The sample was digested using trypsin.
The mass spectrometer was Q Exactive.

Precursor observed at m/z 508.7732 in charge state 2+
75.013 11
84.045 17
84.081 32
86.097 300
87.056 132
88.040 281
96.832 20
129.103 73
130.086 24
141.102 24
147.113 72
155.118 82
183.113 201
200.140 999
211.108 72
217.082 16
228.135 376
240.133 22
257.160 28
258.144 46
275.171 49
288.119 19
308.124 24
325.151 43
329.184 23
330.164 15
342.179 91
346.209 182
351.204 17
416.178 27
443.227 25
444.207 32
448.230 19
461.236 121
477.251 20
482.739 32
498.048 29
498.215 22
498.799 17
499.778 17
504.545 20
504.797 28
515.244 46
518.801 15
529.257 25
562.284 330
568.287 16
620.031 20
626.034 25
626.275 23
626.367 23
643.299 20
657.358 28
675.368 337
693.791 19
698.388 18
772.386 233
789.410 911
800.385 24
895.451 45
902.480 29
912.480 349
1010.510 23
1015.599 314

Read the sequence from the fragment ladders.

The precursor at m/z 508.7732 with charge 2+ has a neutral mass of 1015.532 Da.

In the y series, reading runs from the C-terminus and begins at water plus a proton (19.018):
y1 147.113: +128.095 = K
y2 275.171: +128.058 = Q
y3 346.209: +71.038 = A
y4 461.236: +115.027 = D
y5 562.284: +101.048 = T
y6 675.368: +113.084 = L/I
y7 789.410: +114.042 = N
Taking the last y ion from MH+ leaves 227.13 = tentatively A + R, or L/I + N, or Q + V, order unknown

b series, reading in from the N-terminus, initial value a proton (1.007):
b2 228.135: +227.128 = tentatively A + R, or L/I + N, or Q + V, order unknown
b3 342.179: +114.044 = N

The steps fix (227.128 Da)NLTDAQK, where a mass stands for residues that they leave open. Read L as L or I.

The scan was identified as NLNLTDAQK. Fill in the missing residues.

Gap 227.128 -> NL (227.127)
Total: 1015.530 Da calculated, 1015.532 Da from the precursor.

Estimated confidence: firm
Identified fragments:
84.045  immonium Q-NH3
84.081  immonium K-NH3
86.097  immonium L/I
87.056  a1
88.040  immonium D
129.103  y1-H2O
130.086  y1-NH3
147.113  y1
200.140  a2
211.108  b2-NH3
217.082  int TD
228.135  b2
257.160  y2-H2O
258.144  y2-NH3
275.171  y2
288.119  int TDA
325.151  b3-NH3
329.184  y3-NH3
330.164  int LTD
342.179  b3
346.209  y3
416.178  int TDAQ
443.227  y4-H2O
444.207  y4-NH3
461.236  y4
562.284  y5
657.358  y6-H2O
675.368  y6
772.386  y7-NH3
789.410  y7